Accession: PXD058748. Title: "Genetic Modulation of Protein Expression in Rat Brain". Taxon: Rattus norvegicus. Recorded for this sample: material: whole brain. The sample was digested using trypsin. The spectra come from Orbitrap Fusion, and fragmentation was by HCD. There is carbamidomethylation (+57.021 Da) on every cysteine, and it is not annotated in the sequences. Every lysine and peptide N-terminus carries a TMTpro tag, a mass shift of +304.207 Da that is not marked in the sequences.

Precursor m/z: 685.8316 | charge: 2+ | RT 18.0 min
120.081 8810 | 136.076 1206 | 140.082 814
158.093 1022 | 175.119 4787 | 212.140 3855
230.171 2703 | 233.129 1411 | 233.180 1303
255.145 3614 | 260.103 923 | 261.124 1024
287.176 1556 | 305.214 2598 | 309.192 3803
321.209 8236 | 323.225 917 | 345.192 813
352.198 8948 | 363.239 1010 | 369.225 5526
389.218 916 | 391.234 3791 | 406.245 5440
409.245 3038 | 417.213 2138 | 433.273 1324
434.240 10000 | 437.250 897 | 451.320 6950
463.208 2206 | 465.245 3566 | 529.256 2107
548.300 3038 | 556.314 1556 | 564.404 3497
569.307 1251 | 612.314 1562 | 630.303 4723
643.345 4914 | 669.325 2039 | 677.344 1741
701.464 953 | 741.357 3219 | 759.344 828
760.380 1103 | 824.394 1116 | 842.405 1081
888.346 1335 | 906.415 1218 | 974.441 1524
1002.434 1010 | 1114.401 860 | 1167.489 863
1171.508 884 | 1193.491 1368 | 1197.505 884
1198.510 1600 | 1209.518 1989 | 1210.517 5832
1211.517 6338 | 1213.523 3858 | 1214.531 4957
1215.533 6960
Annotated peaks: 175.119 (y1 +R), 369.225 (y3 +PP), 529.256 (y4 +C), 630.303 (y5 +T), 759.344 (y6 +E), 906.415 (y7 +F), 465.245 (b1 +C), 612.314 (b2 +F), 741.357 (b3 +E), 842.405 (b4 +T), 1002.434 (b5 +C), 158.093 (y1-17), 255.145 (y2-17), 352.198 (y3-17), 824.394 (b4-18), 437.250 (a1), 974.441 (a5), 120.081 (imm. F), 305.214 (cleaved tag)
Likeliest peptide: CFETCPPR - confident
Mass error: +3.1 ppm | Share of listed intensity explained: 32% | Protein match: E3 ubiquitin-protein ligase (Hectd1, D3ZLS5) | Location: 44-51 | Species: Rattus norvegicus | Neutral mass: 1369.649 Da | Order taken from the database: none